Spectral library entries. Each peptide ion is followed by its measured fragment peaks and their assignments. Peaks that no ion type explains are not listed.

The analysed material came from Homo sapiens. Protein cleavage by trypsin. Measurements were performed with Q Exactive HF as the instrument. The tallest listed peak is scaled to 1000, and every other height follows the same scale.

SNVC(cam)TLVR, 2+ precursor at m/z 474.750
> 133.0430|147 [immonium C(cam)]
> 174.0874|105 [a2]
> 175.1191|340 [y1]
> 185.0557|216 [b2-NH3]
> 187.1442|159 [int TL-CO]
> 197.1285|81 [int TL-H2O]
> 202.0823|930 [b2]
> 215.1394|60 [int TL]
> 257.1609|78 [y2-NH3]
> 262.0854|41 [int C(cam)T]
> 274.1874|97 [y2]
> 284.1239|134 [b3-NH3]
> 301.1508|174 [b3]
> 357.1589|57 [int C(cam)TL-H2O]
> 375.1698|54 [int C(cam)TL]
> 387.2718|150 [y3]
> 488.3191|665 [y4]
> 630.3393|49 [y5-H2O]
> 631.3254|54 [y5-NH3]
> 648.3495|1000 [y5]
> 747.4181|543 [y6]
Confidence: high